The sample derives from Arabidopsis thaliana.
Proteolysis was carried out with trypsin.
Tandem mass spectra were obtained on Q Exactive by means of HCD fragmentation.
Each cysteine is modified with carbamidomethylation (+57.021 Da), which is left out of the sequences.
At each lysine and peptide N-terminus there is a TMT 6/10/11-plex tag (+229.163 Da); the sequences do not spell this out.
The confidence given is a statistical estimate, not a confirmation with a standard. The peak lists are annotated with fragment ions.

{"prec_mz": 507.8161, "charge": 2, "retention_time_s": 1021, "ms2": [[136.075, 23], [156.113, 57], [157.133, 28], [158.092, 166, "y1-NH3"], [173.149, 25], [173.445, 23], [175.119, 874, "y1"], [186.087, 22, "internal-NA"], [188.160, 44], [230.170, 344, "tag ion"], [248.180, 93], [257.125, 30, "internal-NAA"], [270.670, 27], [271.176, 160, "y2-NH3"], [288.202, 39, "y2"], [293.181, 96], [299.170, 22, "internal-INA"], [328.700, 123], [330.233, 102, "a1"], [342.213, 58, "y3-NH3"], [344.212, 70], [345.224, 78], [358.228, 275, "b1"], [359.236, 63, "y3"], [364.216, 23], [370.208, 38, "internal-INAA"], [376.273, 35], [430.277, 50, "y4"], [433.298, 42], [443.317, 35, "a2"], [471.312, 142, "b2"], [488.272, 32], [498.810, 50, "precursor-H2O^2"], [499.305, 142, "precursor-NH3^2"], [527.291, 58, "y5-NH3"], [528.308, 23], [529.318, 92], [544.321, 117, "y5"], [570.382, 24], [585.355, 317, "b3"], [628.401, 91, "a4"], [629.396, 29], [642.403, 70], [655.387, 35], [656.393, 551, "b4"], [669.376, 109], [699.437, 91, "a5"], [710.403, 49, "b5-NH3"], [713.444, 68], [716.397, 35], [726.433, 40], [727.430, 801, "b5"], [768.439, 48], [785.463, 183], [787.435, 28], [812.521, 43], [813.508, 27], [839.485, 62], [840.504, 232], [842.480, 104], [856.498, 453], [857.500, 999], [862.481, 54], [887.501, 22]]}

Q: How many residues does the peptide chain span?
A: Its length is 7 residues.

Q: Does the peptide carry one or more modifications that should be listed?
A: No modification to report.

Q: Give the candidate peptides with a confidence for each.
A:
1. QINAALR 99%
Further peaks fit a co-eluting peptide: AVELAER (2+), giving b3 529.32, b4 642.40, b5 713.44, y6 716.40, b6 842.48